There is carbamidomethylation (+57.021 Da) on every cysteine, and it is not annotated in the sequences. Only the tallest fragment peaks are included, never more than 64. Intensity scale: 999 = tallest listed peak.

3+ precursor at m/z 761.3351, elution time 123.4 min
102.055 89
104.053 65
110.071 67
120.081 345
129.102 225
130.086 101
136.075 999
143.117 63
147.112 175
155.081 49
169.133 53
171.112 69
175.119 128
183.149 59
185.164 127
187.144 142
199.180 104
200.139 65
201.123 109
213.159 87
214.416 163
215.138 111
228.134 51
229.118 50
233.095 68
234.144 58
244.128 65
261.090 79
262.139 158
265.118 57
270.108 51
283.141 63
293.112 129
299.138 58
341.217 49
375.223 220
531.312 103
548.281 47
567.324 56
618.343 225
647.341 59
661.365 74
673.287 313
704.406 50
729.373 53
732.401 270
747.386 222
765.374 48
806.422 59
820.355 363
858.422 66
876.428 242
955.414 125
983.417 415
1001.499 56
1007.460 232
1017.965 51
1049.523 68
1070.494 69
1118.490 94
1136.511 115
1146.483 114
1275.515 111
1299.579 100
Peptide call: TREGNDFYYEMEESGVLDK
Match probability: 0.99
Close rivals: none
PTMs: none | Molecular formula: C98H144N24O37S | Precursor error: -0.4 ppm | Explained intensity: 71% | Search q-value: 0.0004 | Order taken from the database: T1-D6, G15-V16
Annotated peaks:
mz,ion
147.112,y1
262.139,y2
375.223,y3
531.312,y5
618.343,y6
747.386,y7
876.428,y8
1007.460,y9
1136.511,y10
1299.579,y11
673.287,b6
820.355,b7
983.417,b8
1146.483,b9
1275.515,b10
129.102,y1-18
130.086,y1-17
244.128,y2-18
729.373,y7-18
858.422,y8-18
1118.490,y10-18
185.164,internal VL-28
201.123,internal LD-28
213.159,internal VL
229.118,internal LD
233.095,internal EM-28
261.090,internal EM
265.118,internal YE-28
293.112,internal YE
102.055,immonium E
104.053,immonium M
120.081,immonium F
136.075,immonium Y

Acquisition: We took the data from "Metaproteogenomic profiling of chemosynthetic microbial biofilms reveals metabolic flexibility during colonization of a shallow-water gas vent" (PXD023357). Experimental condition: organism: microbial mat metagenome (Epsilon- and Gammaproteobacteria); material: filamentous microbial biofilm; setting: shallow-water marine gas vent, about 3 m depth; extract: total protein, Laemmli buffer and urea, in-gel trypsin digest; method: label-free nanoLC-MS/MS, C18, Q Exactive HF, data-dependent acquisition. Digestion enzyme: trypsin.